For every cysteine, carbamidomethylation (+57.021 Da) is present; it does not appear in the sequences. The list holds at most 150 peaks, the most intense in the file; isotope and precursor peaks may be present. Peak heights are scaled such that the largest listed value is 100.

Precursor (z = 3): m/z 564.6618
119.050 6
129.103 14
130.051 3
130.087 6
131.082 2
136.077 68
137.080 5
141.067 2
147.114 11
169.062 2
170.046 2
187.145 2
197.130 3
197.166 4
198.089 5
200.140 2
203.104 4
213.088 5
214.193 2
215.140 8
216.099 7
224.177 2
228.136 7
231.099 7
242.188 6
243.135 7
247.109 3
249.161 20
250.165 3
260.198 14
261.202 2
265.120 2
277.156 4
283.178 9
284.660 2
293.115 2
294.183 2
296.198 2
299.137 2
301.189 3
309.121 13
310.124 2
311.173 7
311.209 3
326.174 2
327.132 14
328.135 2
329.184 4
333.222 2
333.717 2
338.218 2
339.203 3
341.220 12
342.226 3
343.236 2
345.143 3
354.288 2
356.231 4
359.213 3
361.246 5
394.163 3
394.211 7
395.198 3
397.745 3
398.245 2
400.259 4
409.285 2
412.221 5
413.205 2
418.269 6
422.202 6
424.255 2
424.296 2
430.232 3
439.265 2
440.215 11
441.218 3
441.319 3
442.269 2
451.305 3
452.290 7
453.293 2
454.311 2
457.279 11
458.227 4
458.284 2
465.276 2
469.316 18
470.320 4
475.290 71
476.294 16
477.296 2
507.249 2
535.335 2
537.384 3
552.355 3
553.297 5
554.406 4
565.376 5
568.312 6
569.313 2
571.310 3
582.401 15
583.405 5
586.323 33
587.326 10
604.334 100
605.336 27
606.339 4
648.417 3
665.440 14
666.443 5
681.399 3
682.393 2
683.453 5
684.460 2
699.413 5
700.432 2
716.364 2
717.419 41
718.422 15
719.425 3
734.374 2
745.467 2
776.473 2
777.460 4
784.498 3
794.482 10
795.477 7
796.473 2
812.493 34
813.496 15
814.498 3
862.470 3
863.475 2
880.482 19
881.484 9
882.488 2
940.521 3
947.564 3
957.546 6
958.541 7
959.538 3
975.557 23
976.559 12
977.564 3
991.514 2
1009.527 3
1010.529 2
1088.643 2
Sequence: KLNLLTEYIEGGTLK
Certainty: 99%
Modified residues: none
Molecular formula: C77H130N18O24
Mass error: +7.7 ppm
Explained intensity: 81%
Protein's organism: Homo sapiens
Measured neutral mass: 1690.964 Da
Order taken from the database: K1-L2
Identified fragments:
y1	147.114
y2	260.198
y3	361.246
y4	418.269
y5	475.290
y6	604.334
y7	717.419
y7^2+	359.213
y8	880.482
y9	1009.527
b2	242.188
b3	356.231
b4	469.316
b5	582.401
b6	683.453
b7	812.493
b8	975.557
b9	1088.643
y1-H2O	129.103
y1-NH3	130.087
y3-H2O	343.236
y4-H2O	400.259
y5-H2O	457.279
y6-H2O	586.323
y7-H2O	699.413
y8-H2O	862.470
y9-H2O	991.514
b2-H2O	224.177
b3-H2O	338.218
b3-NH3	339.203
b4-H2O	451.305
b4-NH3	452.290
b6-H2O	665.440
b6-H2O^2+	333.222
b6-NH3^2+	333.717
b7-H2O	794.482
b7-H2O^2+	397.745
b8-H2O	957.546
a2	214.193
a4	441.319
a5	554.406
a7	784.498
a8	947.564
LT-CO internal	187.145
LT-H2O internal	197.130
GGT-H2O internal	198.089
LN-CO internal	200.140
TE-CO internal	203.104
TE-H2O internal	213.088
LT internal	215.140
GGT internal	216.099
LN internal	228.136
TE internal	231.099
IE internal	243.135
YI-CO internal	249.161
EY-CO internal	265.120
YI internal	277.156
EY internal	293.115
GGTL internal	329.184
LNL internal	341.220
EGGT internal	345.143
TEY internal	394.163
NLLT internal	442.269
LTEY internal	507.249
Y immonium	136.077
Y immonium M+1	137.080
YI-CO internal M+1	250.165
y2 M+1	261.202
LNL internal M+1	342.226
b7-H2O^2+ M+1	398.245
b4-NH3 M+1	453.293
y5-H2O M+1	458.284
b4 M+1	470.320
y5 M+1	476.294
y5 M+2	477.296
b5 M+1	583.405
y6-H2O M+1	587.326
y6 M+1	605.336
y6 M+2	606.339
b6-H2O M+1	666.443
b6 M+1	684.460
y7 M+1	718.422
y7 M+2	719.425
b7 M+1	813.496
b7 M+2	814.498
y8-H2O M+1	863.475
y8 M+1	881.484
y8 M+2	882.488
b8-H2O M+1	958.541
b8-H2O M+2	959.538
b8 M+1	976.559
b8 M+2	977.564
y9 M+1	1010.529

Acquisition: Species sampled: Homo sapiens. The digest was prepared with trypsin. Fragmentation used: HCD.